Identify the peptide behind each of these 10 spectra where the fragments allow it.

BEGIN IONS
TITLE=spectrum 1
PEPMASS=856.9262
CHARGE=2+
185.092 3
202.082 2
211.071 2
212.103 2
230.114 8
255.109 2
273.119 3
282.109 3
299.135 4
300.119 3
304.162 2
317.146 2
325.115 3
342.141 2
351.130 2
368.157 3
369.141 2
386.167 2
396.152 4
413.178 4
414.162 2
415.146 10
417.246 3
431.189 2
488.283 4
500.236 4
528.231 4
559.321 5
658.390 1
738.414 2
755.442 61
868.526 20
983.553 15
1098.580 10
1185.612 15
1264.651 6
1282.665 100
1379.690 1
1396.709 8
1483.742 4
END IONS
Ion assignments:
* 304.162 = y2 +ER
* 417.246 = y3 +I
* 488.283 = y4 +A
* 559.321 = y5 +A
* 658.390 = y6 +V
* 755.442 = y7 +P
* 868.526 = y8 +I
* 983.553 = y9 +D
* 1098.580 = y10 +D
* 1185.612 = y11 +S
* 1282.665 = y12 +P
* 1396.709 = y13 +N
* 1483.742 = y14 +S
* 230.114 = b3 +SAA
* 317.146 = b4 +S
* 431.189 = b5 +N
* 738.414 = y7-NH3
* 1264.651 = y12-H2O
* 1379.690 = y13-NH3
* 212.103 = b3-H2O
* 299.135 = b4-H2O
* 413.178 = b5-H2O
* 414.162 = b5-NH3
* 185.092 = internal PS
* 202.082 = internal SN
* 255.109 = internal ASN-H2O
* 273.119 = internal ASN
* 282.109 = internal PSD-H2O
* 300.119 = internal PSD
* 386.167 = internal SNPS
* 415.146 = internal PSDD
* 528.231 = internal PSDDI
Rank 1: SAASNPSDDIPVAAIER - 99%
Elemental formula: C71H117N21O28 | Matched intensity: 94% | From protein: Midasin (MDN1, Q12019) | Taxon: Saccharomyces cerevisiae | Stretches of unproven order: S1-A3, E16-R17

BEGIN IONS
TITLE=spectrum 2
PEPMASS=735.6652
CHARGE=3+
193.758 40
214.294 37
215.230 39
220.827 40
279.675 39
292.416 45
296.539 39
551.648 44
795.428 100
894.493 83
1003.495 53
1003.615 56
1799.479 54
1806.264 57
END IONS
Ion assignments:
* 795.428 = y7
* 894.493 = y8 +V
Rank 1: (ac)-MQQDDDFQNFVATLESFK - 60%; anything else - 40%

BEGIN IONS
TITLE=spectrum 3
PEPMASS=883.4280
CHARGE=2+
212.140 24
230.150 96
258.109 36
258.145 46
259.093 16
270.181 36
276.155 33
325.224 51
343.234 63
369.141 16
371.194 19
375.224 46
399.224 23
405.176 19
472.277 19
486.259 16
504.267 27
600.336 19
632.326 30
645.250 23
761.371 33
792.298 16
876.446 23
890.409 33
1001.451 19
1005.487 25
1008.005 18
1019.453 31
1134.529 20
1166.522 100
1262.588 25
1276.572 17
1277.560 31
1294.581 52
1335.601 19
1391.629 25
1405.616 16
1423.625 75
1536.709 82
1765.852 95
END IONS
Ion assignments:
* 276.155 = y2 +EK
* 375.224 = y3 +V
* 504.267 = y4 +E
* 632.326 = y5 +Q
* 761.371 = y6 +E
* 890.409 = y7 +E
* 1019.453 = y8 +E
* 1166.522 = y9 +F
* 1294.581 = y10 +Q
* 1423.625 = y11 +E
* 1536.709 = y12 +L
* 230.150 = b2 +TK
* 343.234 = b3 +L
* 472.277 = b4 +E
* 600.336 = b5 +Q
* 876.446 = b7 +FE
* 1005.487 = b8 +E
* 1134.529 = b9 +E
* 1262.588 = b10 +Q
* 1391.629 = b11 +E
* 258.145 = y2-H2O
* 486.259 = y4-H2O
* 1001.451 = y8-H2O
* 1276.572 = y10-H2O
* 1277.560 = y10-NH3
* 1405.616 = y11-H2O
* 212.140 = b2-H2O
* 325.224 = b3-H2O
* 1765.852 = parent
* 258.109 = internal EQ
* 259.093 = internal EE
* 371.194 = internal LEQ
* 405.176 = internal EQF
Rank 1: TKLEQFEEEQEVEK - 99%
Elemental formula: C76H120N18O30 | Matched intensity: 89% | From protein: DnaJ-like protein 1 (DJP1, P40564) | Taxon: Saccharomyces cerevisiae | Stretches of unproven order: T1-K2, E13-K14

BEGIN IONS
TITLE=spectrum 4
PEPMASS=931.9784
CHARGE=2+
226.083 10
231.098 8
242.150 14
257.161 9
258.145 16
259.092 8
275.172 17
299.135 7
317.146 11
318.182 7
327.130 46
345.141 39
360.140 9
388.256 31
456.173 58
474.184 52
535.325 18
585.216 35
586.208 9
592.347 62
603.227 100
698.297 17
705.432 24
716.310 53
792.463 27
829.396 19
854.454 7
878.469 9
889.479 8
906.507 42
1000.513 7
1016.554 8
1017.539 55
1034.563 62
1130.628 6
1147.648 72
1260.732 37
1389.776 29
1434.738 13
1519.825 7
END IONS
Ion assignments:
* 275.172 = y2 +QK
* 388.256 = y3 +L
* 535.325 = y4 +F
* 592.347 = y5 +G
* 705.432 = y6 +I
* 792.463 = y7 +S
* 906.507 = y8 +N
* 1034.563 = y9 +Q
* 1147.648 = y10 +I
* 1260.732 = y11 +L
* 1389.776 = y12 +E
* 345.141 = b3 +(ac)-SNT
* 474.184 = b4 +E
* 603.227 = b5 +E
* 716.310 = b6 +L
* 829.396 = b7 +I
* 257.161 = y2-H2O
* 258.145 = y2-NH3
* 889.479 = y8-NH3
* 1016.554 = y9-H2O
* 1017.539 = y9-NH3
* 1130.628 = y10-NH3
* 226.083 = b2-H2O
* 327.130 = b3-H2O
* 456.173 = b4-H2O
* 585.216 = b5-H2O
* 698.297 = b6-H2O
* 317.146 = a3
* 231.098 = internal TE
* 242.150 = internal IQ
* 259.092 = internal EE
* 318.182 = internal IGF
* 360.140 = internal TEE
Rank 1: (ac)-SNTEELIQNSIGFLQK - 50%; (ac)-SNTEELIQNSLGFLQK - 50%
These differ only by I and L, which have the same mass.

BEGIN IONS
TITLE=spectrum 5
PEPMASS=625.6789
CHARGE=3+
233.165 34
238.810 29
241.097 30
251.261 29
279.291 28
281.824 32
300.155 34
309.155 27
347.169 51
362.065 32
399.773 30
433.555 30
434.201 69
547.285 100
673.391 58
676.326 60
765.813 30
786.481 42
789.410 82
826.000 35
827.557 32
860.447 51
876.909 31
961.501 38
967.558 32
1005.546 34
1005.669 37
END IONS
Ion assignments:
* 347.169 = y3 +GDR
* 434.201 = y4 +S
* 547.285 = y5 +I
* 676.326 = y6 +E
* 789.410 = y7 +L
* 860.447 = y8 +A
* 961.501 = y9 +T
* 673.391 = b6
* 786.481 = b7 +I
* 233.165 = a2
* 300.155 = internal GLE
Rank 1: IFGLELIQTALEISGDR - 99%
Elemental formula: C84H139N21O27 | Matched intensity: 55% | From protein: ARF guanine-nucleotide exchange factor 2 (GEA2, P39993) | Taxon: Saccharomyces cerevisiae | Stretches of unproven order: I1-L6, G15-R17

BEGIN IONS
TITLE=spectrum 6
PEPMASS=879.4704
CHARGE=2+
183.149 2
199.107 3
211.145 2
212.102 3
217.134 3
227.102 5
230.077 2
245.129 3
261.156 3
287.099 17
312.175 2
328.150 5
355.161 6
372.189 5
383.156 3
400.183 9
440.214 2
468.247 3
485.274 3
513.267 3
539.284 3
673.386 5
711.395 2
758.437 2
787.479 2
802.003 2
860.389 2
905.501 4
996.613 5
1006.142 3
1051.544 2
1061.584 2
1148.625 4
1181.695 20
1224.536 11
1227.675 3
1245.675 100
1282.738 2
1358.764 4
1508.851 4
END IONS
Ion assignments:
* 758.437 = y6
* 905.501 = y7 +F
* 1061.584 = y9 +GV
* 1148.625 = y10 +S
* 1245.675 = y11 +P
* 1358.764 = y12 +I
* 287.099 = b3 +GND
* 400.183 = b4 +L
* 513.267 = b5 +I
* 1227.675 = y11-H2O
* 383.156 = b4-NH3
* 372.189 = a4
* 485.274 = a5
* 183.149 = internal IP-CO
* 211.145 = internal IP
* 230.077 = internal ND
Rank 1: GNDLIPSGVFWLANVR - 90%
Elemental formula: C81H124N22O22 | Matched intensity: 62% | From protein: Myosin-2 (MYO2, P19524) | Taxon: Saccharomyces cerevisiae | Stretches of unproven order: G1-D3, G8-V9, W11-R16

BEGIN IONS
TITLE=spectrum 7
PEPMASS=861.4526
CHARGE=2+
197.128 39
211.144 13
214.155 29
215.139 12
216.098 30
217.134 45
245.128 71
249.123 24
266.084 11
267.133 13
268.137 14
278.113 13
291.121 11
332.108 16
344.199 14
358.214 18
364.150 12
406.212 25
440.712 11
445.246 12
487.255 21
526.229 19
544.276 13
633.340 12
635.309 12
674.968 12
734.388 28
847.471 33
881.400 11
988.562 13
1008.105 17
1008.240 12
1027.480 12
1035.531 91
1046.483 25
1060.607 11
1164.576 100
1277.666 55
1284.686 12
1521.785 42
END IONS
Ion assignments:
* 406.212 = y4
* 633.340 = y6 +NL
* 734.388 = y7 +T
* 847.471 = y8 +L
* 1035.531 = y10 +GM
* 1164.576 = y11 +E
* 1277.666 = y12 +I
* 1521.785 = y14 +PF
* 445.246 = b4
* 197.128 = internal LT-H2O
* 211.144 = internal LP
* 215.139 = internal LT
* 216.098 = internal TN
* 217.134 = internal PF-CO
* 245.128 = internal PF
* 358.214 = internal LPF
* 487.255 = internal PFIE
* 544.276 = internal PFIEG
Rank 1: SLPFIEGMLTNLGAMK - 99%
Elemental formula: C77H128N18O22S2 | Matched intensity: 67% | From protein: Anaphase-promoting complex subunit 2 (APC2, Q12440) | Taxon: Saccharomyces cerevisiae | Stretches of unproven order: S1-L2, P3-F4, G7-M8, N11-L12, G13-K16

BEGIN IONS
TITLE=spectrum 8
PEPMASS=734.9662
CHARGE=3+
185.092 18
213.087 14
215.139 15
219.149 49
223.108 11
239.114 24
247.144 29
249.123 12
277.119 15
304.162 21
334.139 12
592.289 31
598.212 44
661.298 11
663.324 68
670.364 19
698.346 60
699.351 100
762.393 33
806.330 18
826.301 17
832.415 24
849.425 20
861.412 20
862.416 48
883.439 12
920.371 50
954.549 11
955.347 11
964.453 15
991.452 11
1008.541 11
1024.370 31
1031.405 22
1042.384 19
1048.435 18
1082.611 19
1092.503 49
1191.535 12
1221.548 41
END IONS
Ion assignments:
* 304.162 = y2 +ER
* 806.330 = y7
* 920.371 = y8 +N
* 1048.435 = y9 +Q
* 598.212 = b5
* 826.301 = b7 +PM
* 955.347 = b8 +E
* 1042.384 = b9 +S
* 1031.405 = y9-NH3
* 1024.370 = b9-H2O
Rank 1: (ac)-SDHDTPMESIQNGENSDER - 90%
Elemental formula: C85H131N27O40S | Matched intensity: 24% | From protein: Protein MLP1 (MLP1, Q02455) | Taxon: Saccharomyces cerevisiae | Stretches of unproven order: S1-T5, P6-M7, G13-D17, E18-R19

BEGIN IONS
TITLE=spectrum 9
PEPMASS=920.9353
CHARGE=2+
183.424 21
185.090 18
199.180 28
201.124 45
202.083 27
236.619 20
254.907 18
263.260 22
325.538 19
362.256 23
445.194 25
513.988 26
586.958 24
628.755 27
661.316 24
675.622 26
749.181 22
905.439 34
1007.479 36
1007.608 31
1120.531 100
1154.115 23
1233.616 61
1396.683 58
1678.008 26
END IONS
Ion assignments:
* 661.316 = y5
* 905.439 = y7 +MI
* 1120.531 = y9 +SQ
* 1233.616 = y10 +L
* 1396.683 = y11 +Y
* 445.194 = b4
* 201.124 = a2
Rank 1: DISEYLSQMIDELER - 90%
Elemental formula: C78H125N19O30S | Matched intensity: 44% | From protein: General negative regulator of transcription subunit 3 (NOT3, P06102) | Taxon: Saccharomyces cerevisiae | Stretches of unproven order: D1-E4, S7-Q8, M9-I10, D11-R15

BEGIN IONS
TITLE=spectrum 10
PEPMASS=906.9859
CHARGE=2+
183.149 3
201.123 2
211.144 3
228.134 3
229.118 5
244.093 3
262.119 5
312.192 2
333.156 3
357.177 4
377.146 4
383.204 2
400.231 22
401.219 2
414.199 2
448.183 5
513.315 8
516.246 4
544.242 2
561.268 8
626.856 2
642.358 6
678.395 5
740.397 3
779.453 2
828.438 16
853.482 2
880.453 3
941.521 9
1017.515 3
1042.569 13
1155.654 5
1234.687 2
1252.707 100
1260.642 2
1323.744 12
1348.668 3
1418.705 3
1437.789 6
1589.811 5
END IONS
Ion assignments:
* 400.231 = y3 +PQR
* 513.315 = y4 +I
* 642.358 = y5 +E
* 828.438 = y6 +W
* 941.521 = y7 +L
* 1042.569 = y8 +T
* 1155.654 = y9 +L
* 1252.707 = y10 +P
* 626.856 = y10++
* 1323.744 = y11 +A
* 1437.789 = y12 +N
* 229.118 = b2 +LD
* 561.268 = b5 +FNA
* 383.204 = y3-NH3
* 1234.687 = y10-H2O
* 544.242 = b5-NH3
* 201.123 = a2
* 183.149 = internal PL-CO
* 211.144 = internal PL
* 262.119 = internal FN
* 312.192 = internal PLT
* 333.156 = internal FNA
* 377.146 = internal DFN
* 401.219 = internal TLW
* 448.183 = internal DFNA
* 740.397 = internal PLTLWE
Rank 1: LDFNAPLTLWEIPQR - 99%
Elemental formula: C85H129N21O23 | Matched intensity: 85% | From protein: Pre-rRNA-processing protein RIX1 (RIX1, P38883) | Taxon: Saccharomyces cerevisiae | Stretches of unproven order: L1-D2, P13-R15

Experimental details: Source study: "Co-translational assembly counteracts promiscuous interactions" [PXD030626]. Species sampled: Saccharomyces cerevisiae. The study asks whether structural motifs in yeast nucleoporins drive co-translational assembly of nuclear pore subcomplexes. Quantitative mass spectrometry of StrepII-tagged Nsp1 pull-downs compared complex composition between Nup57 wild-type and Nup57 mutant strains (alpha-beta domain deletion and CCS1 chimeras with Nup82). Proteolytic enzyme: trypsin. The instrument was Orbitrap Fusion Lumos. Fragment peaks have been charge-reduced to 1+ wherever their charge could be determined.